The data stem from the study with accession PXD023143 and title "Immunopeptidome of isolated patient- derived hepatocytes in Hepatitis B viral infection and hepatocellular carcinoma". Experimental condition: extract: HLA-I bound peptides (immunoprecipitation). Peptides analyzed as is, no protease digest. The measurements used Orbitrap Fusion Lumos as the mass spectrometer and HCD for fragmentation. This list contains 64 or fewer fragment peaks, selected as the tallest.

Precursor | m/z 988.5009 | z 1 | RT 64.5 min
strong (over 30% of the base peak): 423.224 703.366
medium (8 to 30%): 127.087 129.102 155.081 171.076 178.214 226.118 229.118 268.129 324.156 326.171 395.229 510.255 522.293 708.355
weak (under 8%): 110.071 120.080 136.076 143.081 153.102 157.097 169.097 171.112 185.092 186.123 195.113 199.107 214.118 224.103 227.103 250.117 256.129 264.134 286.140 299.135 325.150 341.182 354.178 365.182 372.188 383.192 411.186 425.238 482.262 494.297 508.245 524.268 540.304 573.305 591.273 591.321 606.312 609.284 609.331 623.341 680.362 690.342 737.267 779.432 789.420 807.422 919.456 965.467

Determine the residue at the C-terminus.
The residue is tyrosine (Y).

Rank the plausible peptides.
TPSPPEVVY - near certain

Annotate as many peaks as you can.
y(6) at 703.366; internal-PPEV at 423.224; internal-PPEVV at 522.293; internal-PPE at 324.156; b(7) at 708.355; internal-PEV at 326.171; b(6) at 609.284; a(2) at 171.112; b(2) at 199.107; b(7)-H2O at 690.342; b(3) at 286.140; a(7) at 680.362; Y immonium at 136.076; y(5) at 606.312; internal-PEVV at 425.238; b(8) at 807.422; internal-SPPE at 411.186; b(4) at 383.192; b(8)-H2O at 789.420; a(8) at 779.432; b(4)-H2O at 365.182; b(6)-H2O at 591.273

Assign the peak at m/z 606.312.
m/z: 606.312 | Ion: y(5) | Description: the last 5 residues (PEVVY), charge 1+

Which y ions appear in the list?
y5 and y6.